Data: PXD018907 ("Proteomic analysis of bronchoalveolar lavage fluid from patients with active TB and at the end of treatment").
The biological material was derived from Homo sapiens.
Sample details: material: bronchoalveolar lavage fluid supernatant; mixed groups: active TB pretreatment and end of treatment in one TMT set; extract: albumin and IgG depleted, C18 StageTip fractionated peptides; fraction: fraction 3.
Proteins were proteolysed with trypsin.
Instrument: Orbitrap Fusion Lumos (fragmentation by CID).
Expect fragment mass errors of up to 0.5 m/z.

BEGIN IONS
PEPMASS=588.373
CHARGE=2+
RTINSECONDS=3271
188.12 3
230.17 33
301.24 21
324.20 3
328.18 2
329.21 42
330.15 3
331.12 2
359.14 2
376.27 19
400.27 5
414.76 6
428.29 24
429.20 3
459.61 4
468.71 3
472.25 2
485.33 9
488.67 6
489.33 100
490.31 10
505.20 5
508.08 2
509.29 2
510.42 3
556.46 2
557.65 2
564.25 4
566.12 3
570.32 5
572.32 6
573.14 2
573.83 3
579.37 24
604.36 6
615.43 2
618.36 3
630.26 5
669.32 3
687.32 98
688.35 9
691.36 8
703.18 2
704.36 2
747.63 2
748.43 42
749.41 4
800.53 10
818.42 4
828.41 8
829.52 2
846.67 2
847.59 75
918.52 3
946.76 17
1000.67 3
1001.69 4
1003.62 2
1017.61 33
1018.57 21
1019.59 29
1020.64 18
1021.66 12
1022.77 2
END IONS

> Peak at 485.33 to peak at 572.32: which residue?
The step is 86.99; serine (S) has residue mass 87.03 and matches it.

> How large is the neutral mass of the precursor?
1174.731 Da [(m/z − 1.00728) × 2].

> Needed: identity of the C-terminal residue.
Lysine, K.

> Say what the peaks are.
301.24 (a1), 329.21 (b1), 359.14 (y1-NH3), 376.27 (y1), 400.27 (a2), 428.29 (b2), 429.20 (b2 iso1), 472.25 (y2-NH3), 485.33 (b3), 489.33 (y2), 490.31 (y2 iso1), 572.32 (b4), 573.14 (b4 iso1), 579.37 (prec-H2O^2), 604.36 (y3), 669.32 (b5-H2O), 687.32 (b5), 688.35 (b5 iso1), 691.36 (y4), 748.43 (y5), 749.41 (y5 iso1), 800.53 (b6), 847.59 (y6)

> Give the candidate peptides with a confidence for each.
(tmt)-VVGSDLK(tmt) - confident

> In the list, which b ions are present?
b1, b2, b3, b4, b5 and b6.